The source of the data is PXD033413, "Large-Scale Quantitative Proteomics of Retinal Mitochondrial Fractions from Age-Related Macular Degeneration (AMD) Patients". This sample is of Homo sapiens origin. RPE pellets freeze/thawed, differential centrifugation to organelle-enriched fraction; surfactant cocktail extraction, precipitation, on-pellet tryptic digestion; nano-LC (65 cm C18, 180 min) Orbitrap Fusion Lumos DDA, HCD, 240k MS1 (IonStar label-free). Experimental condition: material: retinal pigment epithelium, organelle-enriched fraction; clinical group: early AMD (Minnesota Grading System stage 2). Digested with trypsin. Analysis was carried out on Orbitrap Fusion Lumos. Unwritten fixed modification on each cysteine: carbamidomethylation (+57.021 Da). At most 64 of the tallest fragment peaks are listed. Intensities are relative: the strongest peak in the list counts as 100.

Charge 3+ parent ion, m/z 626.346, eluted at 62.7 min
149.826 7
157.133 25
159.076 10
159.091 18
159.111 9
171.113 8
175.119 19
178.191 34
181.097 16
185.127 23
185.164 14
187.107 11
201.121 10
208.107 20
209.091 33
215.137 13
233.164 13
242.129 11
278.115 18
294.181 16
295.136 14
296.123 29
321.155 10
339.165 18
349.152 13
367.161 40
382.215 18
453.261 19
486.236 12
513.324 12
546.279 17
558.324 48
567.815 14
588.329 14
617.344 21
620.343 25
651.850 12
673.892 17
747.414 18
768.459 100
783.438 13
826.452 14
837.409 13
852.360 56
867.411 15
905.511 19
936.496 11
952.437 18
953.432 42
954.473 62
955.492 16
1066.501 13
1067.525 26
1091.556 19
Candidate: QPSAFIVTQHPLPNTVK
Certainty: 0.99
Other contenders: none found
Elemental formula: C86H137N23O24
Monoisotopic mass: 1876.0207 Da
Share of listed intensity explained: 45%
Bonds covered: 8 of 16
From protein: Receptor-type tyrosine-protein phosphatase mu (PTPRM, P28827)
Residues: 1253-1269
Taxon: Homo sapiens
Neutral mass: 1876.016 Da
Fragment assignments: {"int SA": 159.08, "int VT": 201.12, "b2-H2O": 208.11, "b2-NH3": 209.09, "b3-H2O": 295.14, "b3-NH3": 296.12, "b4-NH3": 367.16, "y8++": 453.26, "b10-H2O++": 546.28, "y5": 558.32, "y10++": 567.82, "y11++": 617.34, "precursor-H2O+++": 620.34, "b12-NH3++": 651.85, "y12++": 673.89, "y13++": 747.41, "y7": 768.46, "y15++": 826.45, "y8": 905.51, "b9-NH3": 955.49, "b10-H2O": 1091.56}